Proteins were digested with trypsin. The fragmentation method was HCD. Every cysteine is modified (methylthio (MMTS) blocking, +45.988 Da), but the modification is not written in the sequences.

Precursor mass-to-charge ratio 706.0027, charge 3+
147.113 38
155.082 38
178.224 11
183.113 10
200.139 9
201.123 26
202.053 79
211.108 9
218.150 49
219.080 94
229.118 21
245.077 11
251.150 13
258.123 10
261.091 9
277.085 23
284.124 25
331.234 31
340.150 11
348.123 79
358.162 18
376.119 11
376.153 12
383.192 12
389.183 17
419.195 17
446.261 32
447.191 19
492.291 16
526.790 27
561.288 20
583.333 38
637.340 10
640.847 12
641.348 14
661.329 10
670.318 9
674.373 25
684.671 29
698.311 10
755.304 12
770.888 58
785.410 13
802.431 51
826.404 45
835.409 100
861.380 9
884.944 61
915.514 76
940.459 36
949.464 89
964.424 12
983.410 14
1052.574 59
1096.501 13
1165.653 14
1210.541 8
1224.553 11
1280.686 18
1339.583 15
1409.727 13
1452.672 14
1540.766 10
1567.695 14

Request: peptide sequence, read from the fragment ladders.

Precursor: m/z 706.0027; charge: 3+; neutral mass: 2114.986 Da.

From the C-terminus, the y series, with water plus one proton (19.018) as its origin:
y1 147.113: +128.095 = K
y2 218.150: +71.037 = A
y3 331.234: +113.084 = L/I
y4 446.261: +115.027 = D
y5 561.288: +115.027 = D
y6 674.373: +113.085 = L/I
y7 802.431: +128.058 = Q
y8 915.514: +113.083 = L/I
y9 1052.574: +137.060 = H
y10 1165.653: +113.079 = L/I
y11 1280.686: +115.033 = D
y12 1409.727: +129.041 = E
y13 1540.766: +131.039 = M
From the last y ion up to MH+: 575.23 = an unassigned stretch

b ladder from the N-terminus, baseline proton = 1.007:
b2 219.080: +218.073 = perhaps A + M(+15.99), or M + S (order unknown)
b3 348.123: +129.043 = E
b4 447.191: +99.068 = V

b 447.191 plus y 1540.766 differs from the neutral mass plus two protons by 129.04 = E

These singly charged ions give only part of the sequence: {218.073}EVEMEDLHLQLDDLAK. L = Leu or Ile.

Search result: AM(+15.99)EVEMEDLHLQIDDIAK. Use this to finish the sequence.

218.073 = AM(+15.99) (calculated 218.073)
Whole peptide: calculated 2114.986 Da, measured 2114.986.

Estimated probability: 99%
Annotation: 147.113 -> y1, 155.082 -> b2-CH4SO, 200.139 -> y2-H2O, 201.123 -> y2-NH3, 211.108 -> internal EV-H2O, 218.150 -> y2, 219.080 -> b2, 229.118 -> internal EV, 245.077 -> internal ED, 251.150 -> internal LH, 261.091 -> internal EM, 277.085 -> internal M(+15.99)E, 284.124 -> b3-CH4SO, 331.234 -> y3, 340.150 -> internal EVE-H2O, 348.123 -> b3, 358.162 -> internal EVE, 376.119 -> internal MED, 376.153 -> internal M(+15.99)EV, 383.192 -> b4-CH4SO, 419.195 -> a4, 446.261 -> y4, 447.191 -> b4, 492.291 -> internal LHLQ, 526.790 -> y9^2, 561.288 -> y5, 583.333 -> y10^2, 640.847 -> y11^2, 641.348 -> y11^2 iso1, 674.373 -> y6, 684.671 -> parent-CH4SO^3, 770.888 -> y13^2, 785.410 -> y7-NH3, 802.431 -> y7, 826.404 -> y14-H2O^2, 835.409 -> y14^2, 884.944 -> y15^2, 915.514 -> y8, 940.459 -> y16-H2O^2, 949.464 -> y16^2, 1052.574 -> y9, 1165.653 -> y10, 1280.686 -> y11, 1409.727 -> y12, 1540.766 -> y13